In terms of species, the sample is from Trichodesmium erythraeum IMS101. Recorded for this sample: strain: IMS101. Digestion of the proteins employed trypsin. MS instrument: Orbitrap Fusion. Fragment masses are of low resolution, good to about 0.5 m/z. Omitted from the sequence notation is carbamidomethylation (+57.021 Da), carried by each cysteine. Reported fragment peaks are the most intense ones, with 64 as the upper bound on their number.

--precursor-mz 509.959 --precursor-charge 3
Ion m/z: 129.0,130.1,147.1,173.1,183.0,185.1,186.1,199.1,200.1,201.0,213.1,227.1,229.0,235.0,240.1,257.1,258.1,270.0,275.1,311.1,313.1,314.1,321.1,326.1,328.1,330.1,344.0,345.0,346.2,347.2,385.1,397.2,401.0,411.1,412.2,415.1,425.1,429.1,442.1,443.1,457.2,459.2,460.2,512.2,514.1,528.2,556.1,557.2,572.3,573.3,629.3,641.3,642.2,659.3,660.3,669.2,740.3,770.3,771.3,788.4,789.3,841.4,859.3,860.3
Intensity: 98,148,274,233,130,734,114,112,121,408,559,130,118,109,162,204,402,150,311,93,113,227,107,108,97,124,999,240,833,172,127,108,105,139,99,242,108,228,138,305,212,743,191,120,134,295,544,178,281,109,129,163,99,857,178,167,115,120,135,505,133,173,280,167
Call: LVIDDIAESLIAQK (near certain, 99%)
Modifications: none; Calculated mass: 1526.8556 Da; Matched intensity: 57%; Cleavages seen: 11 of 13; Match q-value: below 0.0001; Protein's organism: Trichodesmium erythraeum; Precursor neutral mass: 1526.855 Da; Order taken from the database: L1-V2
Labelled peaks:
- y1-H2O+, 129.0
- y1+, 147.1
- a2+, 185.1
- b2+, 213.1
- y2-H2O+, 257.1
- y2-NH3+, 258.1
- y2+, 275.1
- b3+, 326.1
- y3-H2O+, 328.1
- y3+, 346.2
- y4-NH3+, 442.1
- y4+, 459.2
- y4+ iso1, 460.2
- a5+, 528.2
- b5+, 556.1
- b5+ iso1, 557.2
- y5+, 572.3
- y5+ iso1, 573.3
- a6+ or y6-H2O+, 641.3
- y6+, 659.3
- y6+ iso1, 660.3
- b6+, 669.2
- b7+, 740.3
- y7+, 788.4
- y7+ iso1, 789.3
- y8+, 859.3
- y8+ iso1, 860.3